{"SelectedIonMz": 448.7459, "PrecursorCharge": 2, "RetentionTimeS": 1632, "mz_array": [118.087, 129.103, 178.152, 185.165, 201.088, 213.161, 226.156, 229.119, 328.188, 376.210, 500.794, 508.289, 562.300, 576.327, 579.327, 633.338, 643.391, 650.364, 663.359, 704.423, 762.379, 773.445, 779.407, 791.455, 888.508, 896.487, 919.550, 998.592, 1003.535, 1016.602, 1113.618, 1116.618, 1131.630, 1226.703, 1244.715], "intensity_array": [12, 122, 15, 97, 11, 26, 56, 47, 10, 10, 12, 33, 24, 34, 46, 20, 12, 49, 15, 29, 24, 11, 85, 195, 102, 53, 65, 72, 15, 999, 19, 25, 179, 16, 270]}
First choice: KELHAAEV
Reliability: 90%
Modifications: none; Bonds covered: 4 of 7; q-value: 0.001; Protein: Stathmin-3 (STMN3, Q9NZ72); Location: 161-168; Measured neutral mass: 895.477 Da
Peak labels: y1 = 118.087, y2-H2O = 229.119, b4 = 508.289, b5-NH3 = 562.300, b5 = 579.327, b6-NH3 = 633.338, b6 = 650.364, b7-NH3 = 762.379, b7 = 779.407, prec = 896.487
Looks chimeric with: VLDPKSKWRSK, 3+, precursor 448.60. Ions: b2 = 213.161, b3 = 328.188, y4 = 576.327, y5 = 704.423, y6 = 791.455, y7 = 919.550, y8 = 1016.602, y9 = 1131.630, y10 = 1244.715

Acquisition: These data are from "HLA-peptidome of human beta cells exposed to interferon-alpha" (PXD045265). Source organism: Homo sapiens. Experimental condition: strain: ECN90 beta-cell line; material: pancreatic beta cells; treatment: interferon-alpha; fraction: odd HPLC fractions pool. The peptides under study were measured in the absence of a protease digestion step. Spectra from Q Exactive HF.